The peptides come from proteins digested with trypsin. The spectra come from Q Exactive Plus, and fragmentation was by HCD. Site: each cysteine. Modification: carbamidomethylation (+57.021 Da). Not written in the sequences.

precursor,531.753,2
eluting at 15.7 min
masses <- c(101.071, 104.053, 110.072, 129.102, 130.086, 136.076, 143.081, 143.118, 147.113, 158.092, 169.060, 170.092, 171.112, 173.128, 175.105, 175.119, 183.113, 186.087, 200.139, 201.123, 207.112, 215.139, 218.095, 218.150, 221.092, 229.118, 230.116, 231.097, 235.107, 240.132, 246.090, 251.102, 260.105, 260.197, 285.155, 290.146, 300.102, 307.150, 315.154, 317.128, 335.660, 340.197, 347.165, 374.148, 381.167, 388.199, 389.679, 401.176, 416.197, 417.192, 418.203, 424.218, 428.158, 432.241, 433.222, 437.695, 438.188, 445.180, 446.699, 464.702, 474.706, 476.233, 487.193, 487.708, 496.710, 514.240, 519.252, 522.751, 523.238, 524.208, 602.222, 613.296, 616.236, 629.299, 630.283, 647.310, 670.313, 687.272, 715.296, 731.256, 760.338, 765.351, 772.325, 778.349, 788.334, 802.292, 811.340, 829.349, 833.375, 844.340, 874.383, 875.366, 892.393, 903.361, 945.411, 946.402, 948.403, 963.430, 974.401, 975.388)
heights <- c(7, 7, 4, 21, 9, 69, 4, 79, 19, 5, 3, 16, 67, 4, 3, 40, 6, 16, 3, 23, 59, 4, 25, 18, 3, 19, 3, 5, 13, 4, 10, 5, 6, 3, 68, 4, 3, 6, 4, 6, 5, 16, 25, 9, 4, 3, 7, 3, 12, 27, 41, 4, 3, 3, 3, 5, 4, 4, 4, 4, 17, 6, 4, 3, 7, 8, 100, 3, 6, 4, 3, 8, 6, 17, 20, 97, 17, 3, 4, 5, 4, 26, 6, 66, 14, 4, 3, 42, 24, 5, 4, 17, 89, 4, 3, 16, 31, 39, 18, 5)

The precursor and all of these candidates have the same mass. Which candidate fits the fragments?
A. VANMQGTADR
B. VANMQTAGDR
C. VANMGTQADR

B.

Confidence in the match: confident, 99%
Labelled peaks: Q immonium 101.071, M immonium 104.053, a_2+ 143.118, y_1-NH3+ 158.092, b_2+ 171.112, y_1+ 175.119, int AN 186.087, int NM-CO 218.095, int NM 246.090, int MQ 260.105, b_3+ 285.155, y_2+ 290.146, y_6-H2O++ 315.154, int ANM 317.128, y_3+ 347.165, int NMQ 374.148, y_7-NH3++ 381.167, a_4+ 388.199, y_7++ 389.679, y_4-NH3+ 401.176, b_4+ 416.197, y_4+ 418.203, y_8-H2O++ 437.695, y_8-NH3++ 438.188, y_8++ 446.699, y_5+ 519.252, precursor-H2O++ 522.751, precursor-NH3++ 523.238, y_6-H2O+ 629.299, y_6-NH3+ 630.283, y_6+ 647.310, y_7-H2O+ 760.338, y_7+ 778.349, y_8-H2O+ 874.383, y_8-NH3+ 875.366, y_8+ 892.393, y_9-H2O+ 945.411, y_9-NH3+ 946.402, y_9+ 963.430